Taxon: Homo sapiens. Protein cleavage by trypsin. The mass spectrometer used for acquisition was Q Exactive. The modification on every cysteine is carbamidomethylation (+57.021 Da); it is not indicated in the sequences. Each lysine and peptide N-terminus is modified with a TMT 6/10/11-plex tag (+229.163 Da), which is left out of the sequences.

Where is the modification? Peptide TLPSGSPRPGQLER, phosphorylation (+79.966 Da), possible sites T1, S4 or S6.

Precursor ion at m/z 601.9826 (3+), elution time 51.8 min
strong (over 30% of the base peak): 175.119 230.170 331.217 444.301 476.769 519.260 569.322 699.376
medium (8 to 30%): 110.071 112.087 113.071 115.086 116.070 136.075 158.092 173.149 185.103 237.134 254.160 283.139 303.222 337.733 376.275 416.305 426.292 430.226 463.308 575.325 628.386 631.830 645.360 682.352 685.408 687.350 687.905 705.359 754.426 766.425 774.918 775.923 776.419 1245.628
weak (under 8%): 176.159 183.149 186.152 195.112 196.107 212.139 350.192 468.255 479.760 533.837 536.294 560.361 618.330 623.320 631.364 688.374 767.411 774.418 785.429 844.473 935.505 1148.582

Compatible with b4 at 628.386 and b5 at 685.408: S6. Not compatible: S4. b1 at 331.217, b2 at 444.301 and b4 at 628.386 can be matched with the modification on S6, but not with it on T1. The modification resides on S6; written in full, TLPSGS(ph)PRPGQLER.

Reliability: 99%
Peak assignments: 112.09: immonium R-NH3; 158.09: y1-NH3; 175.12: y1; 230.17: cleaved tag; 254.16: internal PR; 283.14: internal PGQ; 303.22: a1; 331.22: b1; 350.19: y6 2+; 416.31: a2; 426.29: b2-H2O; 444.30: b2; 468.26: y8-NH3 2+; 476.77: y8 2+; 536.29: internal PRPGQ; 569.32: prec-H3PO4 3+; 628.39: b4; 631.83: y12-H3PO4 2+; 645.36: b11-H3PO4 2+; 682.35: y6-NH3; 685.41: b5; 688.37: y13-H3PO4 2+; 699.38: y6; 754.43: b6-H3PO4; 766.43: b13-H3PO4 2+; 935.51: y8-NH3